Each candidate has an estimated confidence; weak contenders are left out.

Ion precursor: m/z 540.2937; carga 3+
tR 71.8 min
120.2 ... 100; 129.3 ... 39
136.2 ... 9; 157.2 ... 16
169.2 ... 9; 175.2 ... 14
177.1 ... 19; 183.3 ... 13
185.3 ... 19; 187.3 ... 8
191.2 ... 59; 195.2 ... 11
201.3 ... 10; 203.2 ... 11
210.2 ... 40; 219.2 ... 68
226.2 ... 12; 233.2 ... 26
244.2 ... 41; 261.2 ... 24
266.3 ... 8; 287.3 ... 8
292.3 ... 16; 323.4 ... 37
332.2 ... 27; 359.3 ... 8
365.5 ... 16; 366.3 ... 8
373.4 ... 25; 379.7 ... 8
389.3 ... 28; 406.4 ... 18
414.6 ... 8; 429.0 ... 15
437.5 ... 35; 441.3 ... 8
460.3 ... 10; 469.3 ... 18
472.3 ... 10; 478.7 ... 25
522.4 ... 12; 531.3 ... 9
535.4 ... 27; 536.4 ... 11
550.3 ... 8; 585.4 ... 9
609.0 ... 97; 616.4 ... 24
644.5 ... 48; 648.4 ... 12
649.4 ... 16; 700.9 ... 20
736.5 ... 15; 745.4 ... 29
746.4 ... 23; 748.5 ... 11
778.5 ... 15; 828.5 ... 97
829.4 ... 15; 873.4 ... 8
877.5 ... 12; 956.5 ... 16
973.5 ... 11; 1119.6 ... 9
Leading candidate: FALAPYKPDFPQPK - 0.99
Modified residues: none | Formula: C80H115N17O19 | Intensity explained: 50% | Backbone bonds with an ion: 10 of 13 | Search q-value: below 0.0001 | Stretches of unproven order: P8-D9, P11-Q12, P13-K14
Peak labels: immonium F 120.2, immonium Y 136.2, a2 191.2, b2 219.2, y2-H2O 226.2, y2 244.2, b3 332.2, y7++ 414.6, y4 469.3, a5 472.3, y8++ 478.7, y10++ 609.0, y5 616.4, y11++ 644.5, y12++ 700.9, y13++ 736.5, y7 828.5, y7 isotope 829.4, y8 956.5, y9 1119.6

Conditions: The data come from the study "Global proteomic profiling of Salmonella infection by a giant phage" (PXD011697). The sample under study is from Salmonella phage SPN3US. Sample details: material: cells; medium: M9CA medium with glucose. The enzyme used for digestion was trypsin. Acquisition instrument: Orbitrap Fusion Lumos. Expect fragment mass errors of up to 0.5 m/z.